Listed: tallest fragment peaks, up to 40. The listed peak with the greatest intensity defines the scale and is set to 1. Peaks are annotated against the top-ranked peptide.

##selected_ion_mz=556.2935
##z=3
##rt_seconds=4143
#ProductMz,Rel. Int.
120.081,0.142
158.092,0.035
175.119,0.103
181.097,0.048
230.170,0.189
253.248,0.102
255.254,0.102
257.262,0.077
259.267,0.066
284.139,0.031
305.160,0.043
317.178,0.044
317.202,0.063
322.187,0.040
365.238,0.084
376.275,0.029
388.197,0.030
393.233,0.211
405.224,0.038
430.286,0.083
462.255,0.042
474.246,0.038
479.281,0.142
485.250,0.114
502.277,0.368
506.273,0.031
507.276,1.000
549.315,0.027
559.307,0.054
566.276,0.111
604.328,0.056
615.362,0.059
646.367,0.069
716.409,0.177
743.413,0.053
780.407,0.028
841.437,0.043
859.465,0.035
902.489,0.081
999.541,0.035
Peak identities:
mz,ion
175.12,y1
322.19,y2
566.28,y4
780.41,y6
393.23,b1
507.28,b2
604.33,b3
158.09,y1-NH3
305.16,y2-NH3
405.22,y3-CH4SO
502.28,y4-CH4SO
615.36,y5-CH4SO
716.41,y6-CH4SO
902.49,y7-CH4SO
999.54,y8-CH4SO
365.24,a1
479.28,a2
284.14,int. PW
120.08,imm(F)
230.17,intact tag
Peptide matches:
* [TMT6plex]-YNPPWTIPM[Oxidation]FR	99%
Modified residues: a TMT 6/10/11-plex tag on the N-terminus and oxidation on M9; Elemental formula: C77[13C]4H116N17[15N]O18S; Monoisotopic mass: 1665.8540 Da; Error: +2.8 ppm; Matched intensity: 72%; Protein match: SOUL heme-binding family protein (KIW84_076631, A0A9D4VYD1); Stretches of unproven order: P4-W5, T6-I7, P8-M9

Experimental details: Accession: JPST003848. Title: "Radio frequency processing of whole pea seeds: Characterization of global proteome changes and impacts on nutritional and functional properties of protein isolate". The analysed material came from Lathyrus oleraceus subsp. oleraceus. The sample: material: seed protein isolate. The proteins had been digested by trypsin. The experiment used Q Exactive as its mass spectrometer.